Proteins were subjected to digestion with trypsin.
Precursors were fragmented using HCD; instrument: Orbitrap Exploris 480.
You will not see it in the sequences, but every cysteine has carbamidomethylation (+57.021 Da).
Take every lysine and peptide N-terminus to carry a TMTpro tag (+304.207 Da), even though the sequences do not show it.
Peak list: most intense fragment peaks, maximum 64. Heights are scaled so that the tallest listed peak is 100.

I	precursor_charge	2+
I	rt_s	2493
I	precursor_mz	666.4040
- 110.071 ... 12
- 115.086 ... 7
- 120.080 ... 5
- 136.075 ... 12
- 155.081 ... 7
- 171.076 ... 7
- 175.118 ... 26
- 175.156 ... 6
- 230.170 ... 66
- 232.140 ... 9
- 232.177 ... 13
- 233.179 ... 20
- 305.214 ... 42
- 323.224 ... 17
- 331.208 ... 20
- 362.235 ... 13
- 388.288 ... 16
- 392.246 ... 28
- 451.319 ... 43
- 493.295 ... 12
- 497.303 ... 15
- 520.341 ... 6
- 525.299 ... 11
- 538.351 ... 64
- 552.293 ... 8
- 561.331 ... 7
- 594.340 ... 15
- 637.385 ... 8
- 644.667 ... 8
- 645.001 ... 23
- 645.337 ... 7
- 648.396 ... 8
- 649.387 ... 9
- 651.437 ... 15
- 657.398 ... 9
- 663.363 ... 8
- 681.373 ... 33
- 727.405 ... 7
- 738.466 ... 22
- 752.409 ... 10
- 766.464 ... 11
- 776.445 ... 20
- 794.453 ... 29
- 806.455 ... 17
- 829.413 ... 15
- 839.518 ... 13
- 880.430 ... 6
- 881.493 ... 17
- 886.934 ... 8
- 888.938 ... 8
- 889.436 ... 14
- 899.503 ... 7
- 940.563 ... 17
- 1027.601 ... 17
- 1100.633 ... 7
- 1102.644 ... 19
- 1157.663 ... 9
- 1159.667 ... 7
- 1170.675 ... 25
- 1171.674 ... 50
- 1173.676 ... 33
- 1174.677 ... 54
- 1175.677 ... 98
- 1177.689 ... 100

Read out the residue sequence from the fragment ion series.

A neutral mass of 1330.793 Da follows from the precursor at m/z 666.4040 with charge 2+.

The y series goes from the C-terminus, and its starting value is water plus a proton (19.018):
y1 451.319: +432.301 = K(+304.21)
y2 538.351: +87.032 = S
y3 651.437: +113.086 = L/I
y4 738.466: +87.029 = S
y5 839.518: +101.052 = T
y6 940.563: +101.045 = T
Difference between MH+ and the last y ion: 391.24 = S with the terminal +304.21

b series, read from the N-terminus, beginning at a proton (1.007):
b1 392.246: +391.239 = S with the terminal +304.21
b2 493.295: +101.049 = T
b3 594.340: +101.045 = T
b4 681.373: +87.033 = S
b5 794.453: +113.080 = L/I
b6 881.493: +87.040 = S
Interval from the last b ion to the full peptide (MH+ less H2O): 432.30 = K(+304.21)

STTSISK, calculated mass 1330.795 Da, is the peptide that was matched. Telling L from I takes more than these masses.

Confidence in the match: 99%
Matched peaks: cleaved tag (305.21) | b1 (392.25) | y1 (451.32) | b2 (493.30) | y2-H2O (520.34) | y2 (538.35) | b3 (594.34) | y3 (651.44) | prec-H2O++ (657.40) | b4-H2O (663.36) | b4 (681.37) | y4 (738.47) | a5 (766.46) | b5-H2O (776.45) | b5 (794.45) | y5 (839.52) | b6 (881.49) | y6 (940.56)